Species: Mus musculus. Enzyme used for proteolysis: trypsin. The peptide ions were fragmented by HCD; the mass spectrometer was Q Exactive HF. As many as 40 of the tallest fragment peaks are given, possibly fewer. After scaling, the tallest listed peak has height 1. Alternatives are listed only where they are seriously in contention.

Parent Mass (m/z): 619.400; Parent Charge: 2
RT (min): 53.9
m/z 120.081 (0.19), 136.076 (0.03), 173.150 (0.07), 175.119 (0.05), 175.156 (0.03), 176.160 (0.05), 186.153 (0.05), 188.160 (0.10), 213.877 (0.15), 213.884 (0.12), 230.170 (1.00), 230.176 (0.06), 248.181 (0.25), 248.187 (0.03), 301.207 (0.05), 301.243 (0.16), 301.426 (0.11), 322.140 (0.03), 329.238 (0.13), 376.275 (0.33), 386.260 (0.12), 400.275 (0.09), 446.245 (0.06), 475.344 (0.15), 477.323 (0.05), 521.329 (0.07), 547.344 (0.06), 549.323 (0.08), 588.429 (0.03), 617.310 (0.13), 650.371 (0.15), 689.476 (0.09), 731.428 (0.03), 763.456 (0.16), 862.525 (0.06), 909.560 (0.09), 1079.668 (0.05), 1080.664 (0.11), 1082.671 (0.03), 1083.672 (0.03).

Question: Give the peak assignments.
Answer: y1 +K(tmt) at 376.275; y2 +V at 475.344; y3 +L at 588.429; y4 +T at 689.476; y6 +GY at 909.560; b1 +(tmt)-V at 329.238; b2 +G at 386.260; b3 +Y at 549.323; b4 +T at 650.371; b5 +L at 763.456; b6 +V at 862.525; a1 at 301.243; a3 at 521.329; int. GYT at 322.140; imm Y at 136.076; cleaved tag at 230.170

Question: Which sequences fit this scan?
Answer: (tmt)-VGYTLVK(tmt), probability 0.99

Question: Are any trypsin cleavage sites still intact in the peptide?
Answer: No missed cleavages.

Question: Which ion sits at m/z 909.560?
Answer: Ion: y6. m/z: 909.560. Corresponds to the last 6 residues (GYTLVK), charge 1+.

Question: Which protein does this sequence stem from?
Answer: Type IV collagen alpha 6 chain (Col4a6, Q9ESQ1), residues 1466 to 1472.

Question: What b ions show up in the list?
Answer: b1, b2, b3, b4, b5 and b6.